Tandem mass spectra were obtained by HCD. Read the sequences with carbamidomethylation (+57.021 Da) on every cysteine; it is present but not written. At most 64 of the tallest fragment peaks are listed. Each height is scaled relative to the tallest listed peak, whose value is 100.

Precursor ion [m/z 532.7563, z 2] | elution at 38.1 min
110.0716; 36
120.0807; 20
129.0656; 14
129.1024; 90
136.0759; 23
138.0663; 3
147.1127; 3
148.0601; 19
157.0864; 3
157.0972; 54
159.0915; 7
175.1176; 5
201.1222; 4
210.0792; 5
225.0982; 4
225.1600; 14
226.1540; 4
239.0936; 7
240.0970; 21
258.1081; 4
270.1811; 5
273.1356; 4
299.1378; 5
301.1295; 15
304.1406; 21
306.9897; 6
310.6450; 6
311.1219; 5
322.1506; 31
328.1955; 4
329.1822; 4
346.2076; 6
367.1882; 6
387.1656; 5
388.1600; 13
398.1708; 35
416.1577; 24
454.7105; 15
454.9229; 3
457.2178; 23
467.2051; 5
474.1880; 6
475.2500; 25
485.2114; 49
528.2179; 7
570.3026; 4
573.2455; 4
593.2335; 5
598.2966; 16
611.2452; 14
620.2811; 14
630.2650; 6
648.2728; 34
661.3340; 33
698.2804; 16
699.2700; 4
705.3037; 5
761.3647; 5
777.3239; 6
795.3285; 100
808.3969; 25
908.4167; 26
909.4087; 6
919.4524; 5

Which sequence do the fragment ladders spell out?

Taking the precursor at m/z 532.7563 with its charge of 2+, we get a neutral mass of 1063.498 Da.

y ions read from the C-terminal end; the starting point is water plus a proton (19.018):
y1 148.0601: +129.0423 = E
y2 311.1219: +163.0618 = Y
y3 474.1880: +163.0661 = Y
y4 611.2452: +137.0572 = H
y5 698.2804: +87.0352 = S
y6 795.3285: +97.0481 = P
y7 908.4167: +113.0882 = L/I
MH+ - last y ion: 156.09 = a mass that would fit R, or G + V

In the b series, reading runs from the N-terminus and begins at a proton (1.007):
b(n) 157.0972: +156.0899 = a mass that would fit R, or G + V
b(n) 270.1811: +113.0839 = L/I

Reading, N- to C-terminus: [156.0899]LPSHYYE (unresolved stretches are given as masses). Any L could be I.

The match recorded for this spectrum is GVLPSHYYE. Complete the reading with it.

GV accounts for the 156.0899 gap (calc. 156.090).
Whole peptide: calculated 1063.497 Da, measured 1063.498.

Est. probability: 0.99
Fragment ions:
H immonium 110.0716
a2 129.1024
Y immonium 136.0759
y1 148.0601
b2 157.0972
internal SH 225.0982
b3 270.1811
internal HY-CO 273.1356
internal HY 301.1295
internal PSH-H2O 304.1406
y2 311.1219
internal PSH 322.1506
internal SHY 388.1600
y6^2 398.1708
y7^2 454.7105
y3 474.1880
internal PSHY 485.2114
y4-H2O 593.2335
y4 611.2452
internal PSHYY 648.2728
y5 698.2804
y6-H2O 777.3239
y6 795.3285
y7 908.4167